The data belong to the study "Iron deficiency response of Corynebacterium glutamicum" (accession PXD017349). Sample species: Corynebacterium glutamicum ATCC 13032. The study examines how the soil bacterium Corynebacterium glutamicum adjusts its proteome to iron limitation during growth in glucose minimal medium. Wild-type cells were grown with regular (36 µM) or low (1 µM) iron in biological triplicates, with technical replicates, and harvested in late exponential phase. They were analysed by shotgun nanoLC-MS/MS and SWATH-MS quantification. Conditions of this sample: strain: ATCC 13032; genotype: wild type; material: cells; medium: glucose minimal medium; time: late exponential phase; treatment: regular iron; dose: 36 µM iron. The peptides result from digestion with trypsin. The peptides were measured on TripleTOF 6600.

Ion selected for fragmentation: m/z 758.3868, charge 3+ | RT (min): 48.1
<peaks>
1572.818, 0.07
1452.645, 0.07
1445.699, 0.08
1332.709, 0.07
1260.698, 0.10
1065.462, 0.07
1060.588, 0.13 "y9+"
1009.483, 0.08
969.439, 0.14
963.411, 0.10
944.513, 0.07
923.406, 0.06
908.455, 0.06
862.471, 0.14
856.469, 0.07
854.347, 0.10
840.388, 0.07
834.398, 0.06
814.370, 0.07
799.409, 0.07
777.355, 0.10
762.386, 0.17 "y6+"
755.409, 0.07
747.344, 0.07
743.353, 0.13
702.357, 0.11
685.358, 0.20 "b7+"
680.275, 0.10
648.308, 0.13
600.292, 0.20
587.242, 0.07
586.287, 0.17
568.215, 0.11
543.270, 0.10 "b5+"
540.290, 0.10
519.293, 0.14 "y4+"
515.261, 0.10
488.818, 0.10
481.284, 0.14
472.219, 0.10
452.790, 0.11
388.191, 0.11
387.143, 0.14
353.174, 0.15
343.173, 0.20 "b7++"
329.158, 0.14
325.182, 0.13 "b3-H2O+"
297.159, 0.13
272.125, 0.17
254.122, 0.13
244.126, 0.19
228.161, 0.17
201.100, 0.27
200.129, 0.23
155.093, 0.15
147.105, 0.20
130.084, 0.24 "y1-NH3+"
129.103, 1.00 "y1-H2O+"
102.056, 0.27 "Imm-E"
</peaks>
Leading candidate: VKDAEAAQEAAEAKVNELQMK
Assignment confidence: high, 90%
Elemental formula: C95H161N27O35S; Precursor error: +0.7 ppm; Source protein: Serine--tRNA ligase (serS, Q8NLP6); Protein positions: 81-101; Organism: Corynebacterium glutamicum; Residues whose order the peaks leave open: V1-E5, Q8-E12, A13-V15, N16-E17, L18-K21